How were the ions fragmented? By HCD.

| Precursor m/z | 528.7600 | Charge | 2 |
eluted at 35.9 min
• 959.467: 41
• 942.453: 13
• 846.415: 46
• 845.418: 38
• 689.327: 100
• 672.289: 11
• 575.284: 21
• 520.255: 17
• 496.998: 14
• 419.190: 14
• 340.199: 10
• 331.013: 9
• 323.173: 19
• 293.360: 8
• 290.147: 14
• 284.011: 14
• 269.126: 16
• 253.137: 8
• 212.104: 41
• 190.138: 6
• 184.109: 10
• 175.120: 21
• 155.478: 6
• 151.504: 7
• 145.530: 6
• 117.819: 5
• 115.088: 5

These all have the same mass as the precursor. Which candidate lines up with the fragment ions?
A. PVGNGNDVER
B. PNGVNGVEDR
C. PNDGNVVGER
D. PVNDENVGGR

B = PNGVNGVEDR.

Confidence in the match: 0.99
Fragment matches: 689.33 = y_6, 212.10 = b_2, 959.47 = y_9, 845.42 = y_8, 575.28 = y_5, 175.12 = y_1, 520.26 = parent-NH3^2, 269.13 = b_3, 290.15 = y_2, 419.19 = y_3, 672.29 = y_6-NH3, 184.11 = a_2